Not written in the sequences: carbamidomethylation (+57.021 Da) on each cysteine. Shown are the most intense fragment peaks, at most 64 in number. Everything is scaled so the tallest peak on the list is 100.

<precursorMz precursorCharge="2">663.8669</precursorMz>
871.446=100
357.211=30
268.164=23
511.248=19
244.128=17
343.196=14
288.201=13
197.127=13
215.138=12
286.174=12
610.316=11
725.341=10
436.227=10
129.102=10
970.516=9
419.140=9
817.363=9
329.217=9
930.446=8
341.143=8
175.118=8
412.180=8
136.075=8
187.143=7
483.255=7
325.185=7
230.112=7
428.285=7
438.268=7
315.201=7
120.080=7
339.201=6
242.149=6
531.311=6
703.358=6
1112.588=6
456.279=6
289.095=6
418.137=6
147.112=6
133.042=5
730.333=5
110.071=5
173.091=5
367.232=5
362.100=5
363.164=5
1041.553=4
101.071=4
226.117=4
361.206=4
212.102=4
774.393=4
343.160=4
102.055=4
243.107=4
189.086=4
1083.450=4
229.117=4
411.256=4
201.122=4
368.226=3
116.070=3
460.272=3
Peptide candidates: {"LTAAVPAGDAVVDK": 0.99}
Monoisotopic mass: 1325.7191 Da | Precursor mass error: +0.1 ppm | Matched intensity: 68% | Cleavages seen: 10 of 13 | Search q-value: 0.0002 | Protein: Acidic mammalian chitinase-like (LOC116288316, A0A6P8HE76) | Measured neutral mass: 1325.719 Da | Termini: one end was not made by the enzyme | Order not fixed by the main ion series: L1-T2, G8-D9, V12-D13
Marked peaks: y1 = 147.112, y3 = 361.206, y4 = 460.272, y5 = 531.311, y7 = 703.358, y8 = 774.393, y9 = 871.446, y9²⁺ = 436.227, y10 = 970.516, y11 = 1041.553, y12 = 1112.588, b2 = 215.138, b3 = 286.174, b4 = 357.211, b5 = 456.279, y1-H2O = 129.102, y2-H2O = 244.128, y3-H2O = 343.196, b2-H2O = 197.127, b3-H2O = 268.164, b4-H2O = 339.201, b5-H2O = 438.268, a2 = 187.143, a4 = 329.217, a5 = 428.285, internal TA = 173.091, internal PAG = 226.117, internal AAV = 242.149, internal VPAG = 325.185, internal PAGD = 341.143, internal GDAV = 343.160, internal PAGDA = 412.180, internal PAGDAV = 511.248

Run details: The origin of the sample is Actinia fragacea. Experimental condition: extract: SDT buffer protein extract, trypsin digest. Digestion enzyme: trypsin. Which instrument? Q Exactive HF.